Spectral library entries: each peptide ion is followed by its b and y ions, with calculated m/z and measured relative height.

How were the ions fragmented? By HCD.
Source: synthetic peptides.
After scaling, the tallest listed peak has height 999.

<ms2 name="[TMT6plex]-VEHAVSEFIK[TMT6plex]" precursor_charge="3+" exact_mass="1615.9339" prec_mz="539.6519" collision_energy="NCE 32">
<productMz>1128.589 1022.608 981.520 951.571 852.503 765.471 666.377 636.428 595.340 564.798 491.264 489.360 458.281 426.742 383.226 376.276 333.692 329.239 318.718 298.174</productMz>
<I>10 20 30 110 569 240 240 380 250 90 240 420 200 190 270 480 879 20 10 999</I>
<annotation>"b8" "y7" "b7" "y6" "y5" "y4" "b4" "y3" "b3" "b8²⁺" "b7²⁺" "y2" "b2" "b6²⁺" "b5²⁺" "y1" "b4²⁺" "b1" "y3²⁺" "b3²⁺"</annotation>
</ms2>

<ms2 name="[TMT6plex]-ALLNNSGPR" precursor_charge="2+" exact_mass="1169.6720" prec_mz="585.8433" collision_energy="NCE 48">
<productMz>899.515 870.479 842.493 757.395 755.461 644.311 641.418 530.268 527.375 416.225 414.291 329.193 301.207 272.172 175.119</productMz>
<I>10 40 20 40 70 50 250 60 350 120 929 190 999 160 260</I>
<annotation>"b7" "y8" "b6" "y7" "b5" "y6" "b4" "y5" "b3" "y4" "b2" "y3" "b1" "y2" "y1"</annotation>
</ms2>

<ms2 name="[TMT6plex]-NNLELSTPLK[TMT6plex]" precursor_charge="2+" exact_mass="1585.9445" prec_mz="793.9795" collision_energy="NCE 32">
<productMz>1243.746 1211.683 1129.703 1016.619 1001.547 900.499 887.576 813.467 774.492 700.383 687.460 586.413 571.340 489.360 458.256 376.276 344.213</productMz>
<I>130 140 120 280 370 310 370 430 450 659 290 999 290 40 310 559 260</I>
<annotation>"y9" "b9" "y8" "y7" "b7" "b6" "y6" "b5" "y5" "b4" "y4" "y3" "b3" "y2" "b2" "y1" "b1"</annotation>
</ms2>

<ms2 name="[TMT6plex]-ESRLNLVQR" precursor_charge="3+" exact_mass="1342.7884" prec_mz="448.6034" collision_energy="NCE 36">
<productMz>1041.625 942.557 829.473 742.457 715.430 629.373 602.346 521.316 515.330 493.299 471.782 449.783 446.245 415.240 402.246 359.213 358.219 303.178 301.677 175.119</productMz>
<I>71 114 128 514 43 685 43 414 528 871 628 71 214 828 614 414 57 428 228 999</I>
<annotation>"b7" "b6" "b5" "y6" "b4" "y5" "b3" "b7²⁺" "y4" "y8²⁺" "b6²⁺" "y7²⁺" "b2" "b5²⁺" "y3" "b1" "b4²⁺" "y2" "b3²⁺" "y1"</annotation>
</ms2>

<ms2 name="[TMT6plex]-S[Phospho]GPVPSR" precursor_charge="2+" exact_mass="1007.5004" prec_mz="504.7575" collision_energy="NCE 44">
<productMz>650.311 612.346 555.325 551.243 458.272 454.190 397.169 359.204 278.166 262.151 175.119</productMz>
<I>150 290 180 20 50 100 170 599 30 50 999</I>
<annotation>"b4" "y6" "y5" "b3" "y4" "b2" "b1" "y3" "y5²⁺" "y2" "y1"</annotation>
</ms2>

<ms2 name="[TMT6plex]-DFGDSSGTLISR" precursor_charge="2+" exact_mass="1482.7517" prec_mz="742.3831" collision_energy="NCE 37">
<productMz>1309.647 1222.615 1139.569 1109.531 996.447 992.501 935.479 895.399 838.378 820.452 751.346 664.314 646.388 589.367 549.287 492.266 488.319 375.235 345.197 262.151 175.119</productMz>
<I>190 80 719 360 470 220 70 200 160 999 120 709 90 30 90 120 50 80 440 90 400</I>
<annotation>"b11" "b10" "y11" "b9" "b8" "y10" "y9" "b7" "b6" "y8" "b5" "b4" "y6" "y5" "b3" "b2" "y4" "y3" "b1" "y2" "y1"</annotation>
</ms2>

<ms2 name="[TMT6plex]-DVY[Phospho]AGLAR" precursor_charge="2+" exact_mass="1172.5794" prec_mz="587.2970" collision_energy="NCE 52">
<productMz>815.354 758.332 730.328 687.295 487.299 444.266 359.240 345.197 246.156 175.119</productMz>
<I>40 60 60 200 40 390 30 799 170 999</I>
<annotation>"b5" "b4" "y6" "b3" "y5" "b2" "y3" "b1" "y2" "y1"</annotation>
</ms2>

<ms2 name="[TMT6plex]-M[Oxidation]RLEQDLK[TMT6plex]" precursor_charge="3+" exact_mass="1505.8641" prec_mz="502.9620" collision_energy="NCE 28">
<productMz>974.572 861.488 732.445 604.387 565.840 509.763 489.360 452.250 388.220 376.276 366.726 323.699 267.157 245.184</productMz>
<I>30 20 120 140 70 999 759 80 320 270 30 30 100 30</I>
<annotation>"y6" "y5" "y4" "y3" "y7²⁺" "b6²⁺" "y2" "b5²⁺" "b4²⁺" "y1" "y4²⁺" "b3²⁺" "b2²⁺" "y2²⁺"</annotation>
</ms2>

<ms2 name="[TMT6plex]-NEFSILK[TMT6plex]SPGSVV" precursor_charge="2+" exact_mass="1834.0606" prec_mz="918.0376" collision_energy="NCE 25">
<productMz>1491.862 1377.814 1362.819 1290.782 1215.751 1015.635 933.524 902.551 859.498 820.440 809.964 766.448 707.356 689.411 645.895 620.324 545.293 473.256 458.261 344.213</productMz>
<I>50 130 70 120 70 140 150 180 999 140 430 100 40 539 280 110 130 160 220 90</I>
<annotation>"y12" "b8" "y11" "b7" "y10" "y8" "b6" "y7" "b12²⁺" "b5" "b11²⁺" "b10²⁺" "b4" "b8²⁺" "b7²⁺" "b3" "y6" "b2" "y5" "b1"</annotation>
</ms2>